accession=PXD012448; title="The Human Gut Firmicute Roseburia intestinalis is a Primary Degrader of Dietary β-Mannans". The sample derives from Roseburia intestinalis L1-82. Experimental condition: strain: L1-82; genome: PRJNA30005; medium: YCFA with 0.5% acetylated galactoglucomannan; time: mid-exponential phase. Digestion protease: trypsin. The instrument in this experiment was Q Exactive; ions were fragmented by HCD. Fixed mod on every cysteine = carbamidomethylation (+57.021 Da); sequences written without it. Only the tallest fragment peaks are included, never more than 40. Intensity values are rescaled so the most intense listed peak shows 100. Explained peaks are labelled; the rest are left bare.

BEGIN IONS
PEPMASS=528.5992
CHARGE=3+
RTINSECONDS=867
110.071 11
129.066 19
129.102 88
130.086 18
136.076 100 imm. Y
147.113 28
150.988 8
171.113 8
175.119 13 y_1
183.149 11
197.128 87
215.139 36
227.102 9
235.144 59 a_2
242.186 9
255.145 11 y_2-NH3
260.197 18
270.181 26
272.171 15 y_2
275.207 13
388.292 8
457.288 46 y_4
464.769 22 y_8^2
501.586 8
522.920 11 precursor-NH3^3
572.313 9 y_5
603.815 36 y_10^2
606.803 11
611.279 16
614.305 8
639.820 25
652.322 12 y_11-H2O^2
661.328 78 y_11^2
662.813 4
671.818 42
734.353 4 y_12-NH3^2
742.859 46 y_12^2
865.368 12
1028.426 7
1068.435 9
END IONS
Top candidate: VYDYDRLSN(deam)GKPR [0.99]
Modifications: deamidation on N9
Theoretical neutral mass: 1582.7740 Da
Explained intensity: 46%
Bond coverage: 8 of 12
Stretches of unproven order: Y4-D5, R6-S8, G10-K11